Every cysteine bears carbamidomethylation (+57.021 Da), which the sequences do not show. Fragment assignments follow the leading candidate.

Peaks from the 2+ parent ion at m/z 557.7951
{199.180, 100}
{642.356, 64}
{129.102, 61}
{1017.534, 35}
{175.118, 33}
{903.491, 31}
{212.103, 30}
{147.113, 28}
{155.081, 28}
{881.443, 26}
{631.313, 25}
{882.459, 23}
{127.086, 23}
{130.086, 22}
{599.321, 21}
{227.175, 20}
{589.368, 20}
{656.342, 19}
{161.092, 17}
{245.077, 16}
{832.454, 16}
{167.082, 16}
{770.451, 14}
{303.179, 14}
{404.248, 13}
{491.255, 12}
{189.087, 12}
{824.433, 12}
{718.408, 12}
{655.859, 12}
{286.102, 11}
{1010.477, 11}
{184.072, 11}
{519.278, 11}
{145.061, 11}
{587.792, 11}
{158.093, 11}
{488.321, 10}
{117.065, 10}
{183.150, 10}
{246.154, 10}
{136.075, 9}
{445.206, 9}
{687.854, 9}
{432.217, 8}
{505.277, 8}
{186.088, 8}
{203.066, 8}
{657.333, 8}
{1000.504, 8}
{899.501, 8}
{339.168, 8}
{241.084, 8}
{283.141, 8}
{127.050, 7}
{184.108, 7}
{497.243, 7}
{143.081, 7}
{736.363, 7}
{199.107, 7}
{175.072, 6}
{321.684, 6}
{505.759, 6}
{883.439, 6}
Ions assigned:
175.118 → y1 +R
488.321 → y4 +LTV
589.368 → y5 +T
718.408 → y6 +E
832.454 → y7 +N
903.491 → y8 +A
1017.534 → y9 +N
212.103 → b2 +PN
283.141 → b3 +A
158.093 → y1-NH3
1000.504 → y9-NH3
184.108 → a2
Best hit: PNANETLTVR
P(correct): 0.99
PTMs: none
Chemical formula: C46H79N15O17
Calculated monoisotopic mass: 1113.5778 Da
Error: -2.0 ppm
Matched intensity: 21%
Bond coverage: 7 of 9
Measured neutral mass: 1113.576 Da

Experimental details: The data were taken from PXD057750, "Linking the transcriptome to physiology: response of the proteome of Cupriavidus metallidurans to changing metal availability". Organism(s): Cupriavidus metallidurans CH34. Sample conditions: medium: Tris-buffered mineral salt medium with sodium gluconate. Digestion was done with trypsin. The peptide ions were fragmented by HCD; the mass spectrometer was Orbitrap Exploris 480.